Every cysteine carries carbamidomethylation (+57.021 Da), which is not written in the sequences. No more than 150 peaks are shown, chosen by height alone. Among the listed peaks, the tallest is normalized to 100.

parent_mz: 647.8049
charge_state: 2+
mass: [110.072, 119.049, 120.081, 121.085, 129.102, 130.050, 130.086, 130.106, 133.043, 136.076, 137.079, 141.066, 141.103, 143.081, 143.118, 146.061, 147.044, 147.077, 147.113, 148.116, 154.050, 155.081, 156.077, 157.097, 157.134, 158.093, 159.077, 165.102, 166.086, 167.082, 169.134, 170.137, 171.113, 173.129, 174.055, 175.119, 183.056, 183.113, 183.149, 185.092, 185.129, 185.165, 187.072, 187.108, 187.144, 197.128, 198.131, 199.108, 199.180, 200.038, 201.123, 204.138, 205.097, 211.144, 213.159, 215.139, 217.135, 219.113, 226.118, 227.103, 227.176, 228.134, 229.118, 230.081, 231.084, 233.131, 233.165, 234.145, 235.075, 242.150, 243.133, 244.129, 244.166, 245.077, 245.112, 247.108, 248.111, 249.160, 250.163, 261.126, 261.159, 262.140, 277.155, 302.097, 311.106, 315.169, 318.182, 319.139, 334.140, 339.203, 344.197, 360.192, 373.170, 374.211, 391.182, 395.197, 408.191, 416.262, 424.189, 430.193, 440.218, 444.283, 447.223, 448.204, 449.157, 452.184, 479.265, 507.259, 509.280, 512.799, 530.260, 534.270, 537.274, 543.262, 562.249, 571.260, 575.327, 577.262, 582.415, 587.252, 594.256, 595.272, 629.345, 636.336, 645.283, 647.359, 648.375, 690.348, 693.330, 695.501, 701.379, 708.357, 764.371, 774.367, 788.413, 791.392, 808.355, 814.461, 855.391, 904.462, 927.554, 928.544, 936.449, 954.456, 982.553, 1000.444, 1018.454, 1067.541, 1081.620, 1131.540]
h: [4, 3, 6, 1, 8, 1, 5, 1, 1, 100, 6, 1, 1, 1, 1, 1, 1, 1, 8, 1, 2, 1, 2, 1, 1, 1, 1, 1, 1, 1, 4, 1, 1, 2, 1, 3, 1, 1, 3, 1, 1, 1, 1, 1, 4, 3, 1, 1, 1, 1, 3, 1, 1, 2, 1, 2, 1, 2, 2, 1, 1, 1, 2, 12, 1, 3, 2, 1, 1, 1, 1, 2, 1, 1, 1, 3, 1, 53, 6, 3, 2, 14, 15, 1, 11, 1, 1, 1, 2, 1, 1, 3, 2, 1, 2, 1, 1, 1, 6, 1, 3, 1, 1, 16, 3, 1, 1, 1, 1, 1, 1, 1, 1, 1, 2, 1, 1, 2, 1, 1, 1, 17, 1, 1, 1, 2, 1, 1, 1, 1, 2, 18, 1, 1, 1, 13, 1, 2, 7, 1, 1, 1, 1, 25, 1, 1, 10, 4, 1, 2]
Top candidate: YLYM[Oxidation]LFGEDK
Match confidence: 0.99
Modifications: oxidation on M4; Chemical formula: C61H87N11O18S; Precursor error: +0.1 ppm; Intensity explained: 76%; Backbone bonds with an ion: 9 of 9; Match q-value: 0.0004; Precursor neutral mass: 1293.595 Da; Stretches of unproven order: none
Labelled peaks: imm. F 120.081 | imm. F isotope 121.085 | y1-H2O 129.102 | y1-NH3 130.086 | y1-H2O isotope 130.106 | imm. Y 136.076 | imm. Y isotope 137.079 | y1 147.113 | y1 isotope 148.116 | internal-GE-CO 159.077 | internal-GE 187.072 | internal-FG 205.097 | internal-M[Oxidation]L-CO 233.131 | internal-LF-CO 233.165 | y2-H2O 244.129 | internal-ED 245.077 | y2-NH3 245.112 | a2 249.160 | a2 isotope 250.163 | internal-M[Oxidation]L 261.126 | internal-LF 261.159 | y2 262.140 | b2 277.155 | internal-GED 302.097 | internal-YM[Oxidation] 311.106 | internal-LFG 318.182 | internal-FGE 334.140 | y3-H2O 373.170 | y3 391.182 | internal-LYM[Oxidation] 424.189 | y4-H2O 430.193 | b3 440.218 | internal-LFGE 447.223 | y4 448.204 | internal-LYM[Oxidation]L 537.274 | internal-YM[Oxidation]LF 571.260 | y5-H2O 577.262 | b4 587.252 | y5 595.272 | b5-CH4SO 636.336 | y6-H2O 690.348 | y6 708.357 | y7-CH4SO 791.392 | y7 855.391 | y8-CH4SO 954.456 | y8-H2O 1000.444 | y8 1018.454 | y9-CH4SO 1067.541 | y9 1131.540

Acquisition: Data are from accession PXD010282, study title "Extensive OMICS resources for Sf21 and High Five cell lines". The study covers Spodoptera frugiperda and Trichoplusia ni. Experimental condition: strain: Sf21; material: cells; extract: tryptic peptides, high pH reversed-phase prefractionated; method: MaxQuant Andromeda peak list, HCD FTMS. Digestion enzyme: trypsin. Fragment m/z values are singly charged equivalents where a charge could be assigned, and as recorded otherwise.